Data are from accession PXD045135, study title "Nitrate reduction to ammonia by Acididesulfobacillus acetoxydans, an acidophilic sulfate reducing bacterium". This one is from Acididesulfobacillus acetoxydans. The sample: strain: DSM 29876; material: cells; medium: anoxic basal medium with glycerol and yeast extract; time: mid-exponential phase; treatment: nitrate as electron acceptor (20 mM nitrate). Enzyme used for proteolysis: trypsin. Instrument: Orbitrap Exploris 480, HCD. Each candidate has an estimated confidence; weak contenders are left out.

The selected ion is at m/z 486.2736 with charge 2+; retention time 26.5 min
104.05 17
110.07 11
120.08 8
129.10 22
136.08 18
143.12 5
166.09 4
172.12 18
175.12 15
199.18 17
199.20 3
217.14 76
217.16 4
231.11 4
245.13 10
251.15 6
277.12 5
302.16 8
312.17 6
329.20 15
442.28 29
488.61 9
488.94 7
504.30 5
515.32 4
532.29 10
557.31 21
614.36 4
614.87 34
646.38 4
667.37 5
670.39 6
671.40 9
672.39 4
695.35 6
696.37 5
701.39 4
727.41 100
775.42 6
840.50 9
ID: MIGLDIPGR
Est. probability: 0.99
Lower-ranked matches: none close
Formula: C42H74N12O12S | Bonds covered: 7 of 8 | Neutral mass: 970.533 Da | Residues the ladder does not order: P7-G8
Interpreted peaks: 104.05 (imm. M) | 175.12 (y1) | 217.14 (a2) | 245.13 (b2) | 302.16 (b3) | 312.17 (y3-NH3) | 329.20 (y3) | 442.28 (y4) | 557.31 (y5) | 670.39 (y6) | 727.41 (y7) | 840.50 (y8)